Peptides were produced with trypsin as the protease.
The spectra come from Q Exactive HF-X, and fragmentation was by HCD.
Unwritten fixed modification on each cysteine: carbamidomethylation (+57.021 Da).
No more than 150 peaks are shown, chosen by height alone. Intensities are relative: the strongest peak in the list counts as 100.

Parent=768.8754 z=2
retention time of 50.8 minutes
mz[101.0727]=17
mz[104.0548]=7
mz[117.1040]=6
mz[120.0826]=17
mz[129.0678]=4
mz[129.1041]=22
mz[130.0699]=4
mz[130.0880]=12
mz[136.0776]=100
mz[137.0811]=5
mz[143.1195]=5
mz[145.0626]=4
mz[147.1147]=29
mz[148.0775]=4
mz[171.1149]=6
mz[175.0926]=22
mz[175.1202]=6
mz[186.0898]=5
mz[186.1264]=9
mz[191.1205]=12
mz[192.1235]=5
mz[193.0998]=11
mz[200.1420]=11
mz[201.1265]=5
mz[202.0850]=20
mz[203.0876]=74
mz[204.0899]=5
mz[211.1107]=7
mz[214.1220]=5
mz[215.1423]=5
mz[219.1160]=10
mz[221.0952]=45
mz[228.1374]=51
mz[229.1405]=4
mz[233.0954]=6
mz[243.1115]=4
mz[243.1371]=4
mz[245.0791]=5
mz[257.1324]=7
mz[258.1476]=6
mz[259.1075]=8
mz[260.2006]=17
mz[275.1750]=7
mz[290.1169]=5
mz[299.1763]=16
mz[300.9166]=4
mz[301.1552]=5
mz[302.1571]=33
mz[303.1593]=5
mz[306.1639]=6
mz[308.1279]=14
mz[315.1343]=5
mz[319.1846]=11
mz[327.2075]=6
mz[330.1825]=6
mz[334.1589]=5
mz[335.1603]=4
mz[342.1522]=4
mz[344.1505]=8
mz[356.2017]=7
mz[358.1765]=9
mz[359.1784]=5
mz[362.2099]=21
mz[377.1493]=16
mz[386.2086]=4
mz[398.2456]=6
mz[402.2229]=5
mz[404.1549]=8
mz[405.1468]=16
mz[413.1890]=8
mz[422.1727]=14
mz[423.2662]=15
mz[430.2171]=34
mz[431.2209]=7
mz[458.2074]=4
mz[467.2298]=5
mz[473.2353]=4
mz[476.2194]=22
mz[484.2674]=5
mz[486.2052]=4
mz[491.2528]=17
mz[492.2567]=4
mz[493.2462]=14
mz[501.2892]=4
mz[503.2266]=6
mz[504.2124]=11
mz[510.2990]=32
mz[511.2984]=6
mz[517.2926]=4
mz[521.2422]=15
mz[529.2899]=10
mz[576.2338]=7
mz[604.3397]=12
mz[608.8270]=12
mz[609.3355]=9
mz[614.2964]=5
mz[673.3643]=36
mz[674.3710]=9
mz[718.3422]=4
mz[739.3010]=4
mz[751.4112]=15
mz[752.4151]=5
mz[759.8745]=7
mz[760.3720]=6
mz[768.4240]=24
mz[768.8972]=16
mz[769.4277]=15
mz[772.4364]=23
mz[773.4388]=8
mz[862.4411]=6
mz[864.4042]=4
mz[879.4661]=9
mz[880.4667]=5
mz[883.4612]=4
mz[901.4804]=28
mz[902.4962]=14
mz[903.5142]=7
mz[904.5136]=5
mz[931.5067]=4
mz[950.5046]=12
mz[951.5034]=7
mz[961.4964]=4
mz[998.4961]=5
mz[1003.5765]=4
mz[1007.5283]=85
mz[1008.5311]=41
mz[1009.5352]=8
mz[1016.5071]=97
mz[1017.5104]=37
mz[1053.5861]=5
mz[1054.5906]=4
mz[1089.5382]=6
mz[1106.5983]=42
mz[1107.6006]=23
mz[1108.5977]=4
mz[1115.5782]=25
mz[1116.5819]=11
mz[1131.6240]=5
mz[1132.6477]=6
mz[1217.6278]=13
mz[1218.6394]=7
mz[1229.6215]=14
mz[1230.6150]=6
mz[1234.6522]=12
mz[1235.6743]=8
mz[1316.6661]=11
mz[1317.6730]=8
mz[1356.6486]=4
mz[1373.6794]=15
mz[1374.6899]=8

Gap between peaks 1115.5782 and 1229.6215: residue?
The difference is 114.0433, which corresponds to asparagine (N), residue mass 114.0429.

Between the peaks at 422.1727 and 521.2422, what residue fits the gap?
Measured gap 99.0695 versus residue mass 99.0684: a match to valine (V).

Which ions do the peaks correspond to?
129.1041 -> y1-H2O, 130.0880 -> y1-NH3, 136.0776 -> imm. Y, 137.0811 -> imm. Y isotope, 147.1147 -> y1, 193.0998 -> a2, 221.0952 -> b2, 259.1075 -> GSN internal, 260.2006 -> y2, 290.1169 -> b3-H2O, 301.1552 -> SNV internal, 308.1279 -> b3, 344.1505 -> VDE internal, 358.1765 -> GSNV internal, 359.1784 -> GSNV internal isotope, 405.1468 -> b4-NH3, 422.1727 -> b4, 423.2662 -> y3, 493.2462 -> a5, 503.2266 -> b5-H2O, 504.2124 -> b5-NH3, 510.2990 -> y4, 511.2984 -> y4 isotope, 521.2422 -> b5, 673.3643 -> y5, 674.3710 -> y5 isotope, 759.8745 -> parent-H2O++, 760.3720 -> parent-H2O++ isotope, 772.4364 -> y6, 773.4388 -> y6 isotope, 883.4612 -> y7-H2O, 901.4804 -> y7, 998.4961 -> y8-H2O, 1016.5071 -> y8, 1017.5104 -> y8 isotope, 1115.5782 -> y9, 1116.5819 -> y9 isotope, 1229.6215 -> y10, 1230.6150 -> y10 isotope, 1316.6661 -> y11, 1317.6730 -> y11 isotope, 1356.6486 -> y12-NH3, 1373.6794 -> y12, 1374.6899 -> y12 isotope

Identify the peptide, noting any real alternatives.
YGSNVDEVYSYLK
Certainty: 99%
Lower-ranked matches: n/a
Further peaks fit a co-eluting peptide: MAVQVGAQFLESQK (2+, m/z 768.41): 203.0876 -> b2, 275.1750 -> y2, 302.1571 -> b3, 362.2099 -> y3, 430.2171 -> b4, 491.2528 -> y4, 529.2899 -> b5, 604.3397 -> y5, 751.4112 -> y6, 879.4661 -> y7, 950.5046 -> y8, 1007.5283 -> y9, 1106.5983 -> y10, 1234.6522 -> y11